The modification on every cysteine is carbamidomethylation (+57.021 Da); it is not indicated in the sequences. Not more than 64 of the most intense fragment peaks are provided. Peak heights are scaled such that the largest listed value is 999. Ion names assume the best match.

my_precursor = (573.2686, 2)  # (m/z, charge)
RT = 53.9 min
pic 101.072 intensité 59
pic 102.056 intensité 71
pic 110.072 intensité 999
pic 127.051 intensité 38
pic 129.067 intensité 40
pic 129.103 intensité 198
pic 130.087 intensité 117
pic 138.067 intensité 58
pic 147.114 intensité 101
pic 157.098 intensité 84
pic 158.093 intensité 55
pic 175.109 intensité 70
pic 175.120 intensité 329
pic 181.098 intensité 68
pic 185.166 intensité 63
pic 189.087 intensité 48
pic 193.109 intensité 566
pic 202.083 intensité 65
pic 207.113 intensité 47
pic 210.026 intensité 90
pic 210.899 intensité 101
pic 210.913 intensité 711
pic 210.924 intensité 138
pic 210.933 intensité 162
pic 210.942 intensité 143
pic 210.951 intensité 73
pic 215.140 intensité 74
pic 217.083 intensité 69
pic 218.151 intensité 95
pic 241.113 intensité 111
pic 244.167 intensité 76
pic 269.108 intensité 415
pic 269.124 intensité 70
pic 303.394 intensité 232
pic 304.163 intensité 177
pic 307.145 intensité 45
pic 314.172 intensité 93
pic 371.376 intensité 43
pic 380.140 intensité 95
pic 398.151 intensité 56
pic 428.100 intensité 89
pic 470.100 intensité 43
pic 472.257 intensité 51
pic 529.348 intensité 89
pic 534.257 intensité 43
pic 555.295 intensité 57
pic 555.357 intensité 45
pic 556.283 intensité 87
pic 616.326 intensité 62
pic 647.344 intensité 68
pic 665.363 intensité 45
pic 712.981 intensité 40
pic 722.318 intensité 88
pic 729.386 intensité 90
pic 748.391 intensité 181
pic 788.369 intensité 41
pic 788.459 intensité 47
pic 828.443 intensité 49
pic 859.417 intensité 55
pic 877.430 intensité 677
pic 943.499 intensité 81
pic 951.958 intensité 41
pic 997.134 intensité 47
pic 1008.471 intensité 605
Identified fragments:
* 102.056 = immonium E
* 110.072 = immonium H
* 158.093 = y1-NH3
* 175.120 = y1
* 215.140 = internal TL
* 241.113 = a2
* 269.108 = b2
* 304.163 = y2
* 380.140 = b3-H2O
* 398.151 = b3
* 534.257 = y4
* 647.344 = y5
* 748.391 = y6
* 859.417 = y7-H2O
* 877.430 = y7
* 1008.471 = y8
Best match: HMETLTEER 99%
Calculated mass: 1144.5183 Da
Mass error: +3.8 ppm
Explained intensity: 45%
Bond coverage: 7 of 8
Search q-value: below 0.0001
Precursor neutral mass: 1144.523 Da
Residues whose order the peaks leave open: T6-E7

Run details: Source species: Drosophila melanogaster. Proteins were proteolysed with trypsin. For these spectra the fragmentation method was HCD.